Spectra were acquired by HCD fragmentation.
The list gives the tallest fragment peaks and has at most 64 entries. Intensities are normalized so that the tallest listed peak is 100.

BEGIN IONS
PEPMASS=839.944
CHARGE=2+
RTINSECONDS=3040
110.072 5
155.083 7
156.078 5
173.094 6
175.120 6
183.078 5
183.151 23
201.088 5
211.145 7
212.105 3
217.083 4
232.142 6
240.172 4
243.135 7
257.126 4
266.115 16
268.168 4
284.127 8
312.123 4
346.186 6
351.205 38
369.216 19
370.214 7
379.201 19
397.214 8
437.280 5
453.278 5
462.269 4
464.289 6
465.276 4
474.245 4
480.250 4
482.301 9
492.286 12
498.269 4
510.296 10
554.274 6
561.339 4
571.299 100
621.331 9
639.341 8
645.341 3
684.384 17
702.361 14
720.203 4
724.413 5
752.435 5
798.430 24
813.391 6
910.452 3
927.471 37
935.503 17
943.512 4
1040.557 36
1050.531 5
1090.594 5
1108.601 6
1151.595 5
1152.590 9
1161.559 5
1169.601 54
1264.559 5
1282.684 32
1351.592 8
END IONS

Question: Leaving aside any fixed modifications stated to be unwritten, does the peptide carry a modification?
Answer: None.

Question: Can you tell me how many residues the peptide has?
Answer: 15 amino acid residues.

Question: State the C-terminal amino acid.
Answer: That is arginine (R).

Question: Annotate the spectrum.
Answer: y1 +R at 175.120, y2 +G at 232.142, y3 +N at 346.186, y4 +Q at 474.245, y5 +P at 571.299, y6 +L at 684.384, y7 +N at 798.430, y8 +E at 927.471, y9 +L at 1040.557, y10 +E at 1169.601, y11 +L at 1282.684, b3 +EGP at 284.127, b4 +I at 397.214, b5 +L at 510.296, b6 +E at 639.341, b10 at 1108.601, y5-NH3 at 554.274, y8-NH3 at 910.452, y10-H2O at 1151.595, b3-H2O at 266.115, b4-H2O at 379.201, b5-H2O at 492.286, b6-H2O at 621.331, b10-H2O at 1090.594, a4 at 369.216, a5 at 482.301, internal-GP at 155.083, internal-PI-CO at 183.151, internal-PI at 211.145, internal-LE at 243.135, internal-GPI at 268.168

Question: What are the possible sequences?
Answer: EGPILELENLPQNGR
Probability correct: 0.99